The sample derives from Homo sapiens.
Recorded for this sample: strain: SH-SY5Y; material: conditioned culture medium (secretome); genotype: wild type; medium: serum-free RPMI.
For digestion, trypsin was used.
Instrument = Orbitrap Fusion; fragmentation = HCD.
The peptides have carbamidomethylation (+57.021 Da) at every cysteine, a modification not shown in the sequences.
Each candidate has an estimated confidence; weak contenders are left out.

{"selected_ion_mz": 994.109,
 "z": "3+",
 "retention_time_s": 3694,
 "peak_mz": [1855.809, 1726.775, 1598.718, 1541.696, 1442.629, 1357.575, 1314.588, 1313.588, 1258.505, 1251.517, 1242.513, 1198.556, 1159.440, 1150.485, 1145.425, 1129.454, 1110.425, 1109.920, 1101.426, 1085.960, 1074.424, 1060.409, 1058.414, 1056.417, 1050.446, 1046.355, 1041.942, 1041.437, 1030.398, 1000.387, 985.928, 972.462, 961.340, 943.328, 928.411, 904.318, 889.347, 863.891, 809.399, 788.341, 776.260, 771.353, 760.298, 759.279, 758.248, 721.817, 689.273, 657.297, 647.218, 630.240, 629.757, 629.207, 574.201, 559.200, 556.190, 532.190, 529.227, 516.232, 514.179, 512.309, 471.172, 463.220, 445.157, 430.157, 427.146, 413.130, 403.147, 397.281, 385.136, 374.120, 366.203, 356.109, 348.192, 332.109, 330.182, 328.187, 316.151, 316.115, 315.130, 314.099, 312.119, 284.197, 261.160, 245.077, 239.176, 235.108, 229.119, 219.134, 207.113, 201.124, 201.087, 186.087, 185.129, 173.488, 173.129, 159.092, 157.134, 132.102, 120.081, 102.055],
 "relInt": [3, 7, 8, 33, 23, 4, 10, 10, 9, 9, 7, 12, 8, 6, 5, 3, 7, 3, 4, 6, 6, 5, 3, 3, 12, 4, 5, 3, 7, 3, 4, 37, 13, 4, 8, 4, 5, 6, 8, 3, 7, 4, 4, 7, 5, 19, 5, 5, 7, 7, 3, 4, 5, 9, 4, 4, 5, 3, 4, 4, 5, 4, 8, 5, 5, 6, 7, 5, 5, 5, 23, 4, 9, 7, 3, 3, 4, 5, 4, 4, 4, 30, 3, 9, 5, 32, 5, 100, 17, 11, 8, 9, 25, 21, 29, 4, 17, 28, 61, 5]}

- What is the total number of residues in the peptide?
  Residues: 26.

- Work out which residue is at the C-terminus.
  Leucine or isoleucine (L/I)

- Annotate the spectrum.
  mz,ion
132.10,y1 +I
219.13,y2 +S
366.20,y3 +F
185.13,b2 +AL
284.20,b3 +V
397.28,b4 +L
512.31,b5 +D
809.40,b7 +CH
972.46,b8 +Y
1198.56,b10 +PE
1313.59,b11 +D
657.30,b11^2
1442.63,b12 +E
721.82,b12^2
1541.70,b13 +V
771.35,b13^2
1598.72,b14 +G
1726.78,b15 +Q
863.89,b15^2
1855.81,b16 +E
928.41,b16^2
985.93,b17^2 +D
1050.45,b18^2 +E
1085.96,b19^2 +A
1150.49,b20^2 +E
1251.52,b22^2 +SD
201.12,y2-H2O
348.19,y3-H2O
1041.44,b18-H2O^2
1041.94,b18-NH3^2
1242.51,b22-H2O^2
157.13,a2
186.09,int GQ
201.09,int EA
207.11,int FS-CO
229.12,int LD
235.11,int FS
245.08,int ED
261.16,int IF
314.10,int ESD-H2O
315.13,int GQE
316.12,int DEA
316.15,int SDI
328.19,int VLD
332.11,int ESD
356.11,int EDE-H2O
374.12,int EDE
403.15,int AESD
430.16,int GQED
445.16,int EDEA
463.22,int SDIF
471.17,int PEDE
102.06,immonium E
120.08,immonium F
1314.59,b11+i

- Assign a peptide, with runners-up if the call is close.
  ALVLDCHYPEDEVGQEDEAESDIFSI (firm, 99%)

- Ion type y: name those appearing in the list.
  y1, y2 and y3.

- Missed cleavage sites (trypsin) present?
  No.

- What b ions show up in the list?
  b2, b3, b4, b5, b7, b8, b10, b11, b12, b13, b14, b15, b16, b17, b18, b19, b20 and b22.

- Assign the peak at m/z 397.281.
  At m/z 397.281: b4, corresponding to the first 4 residues (ALVL), charge 1+.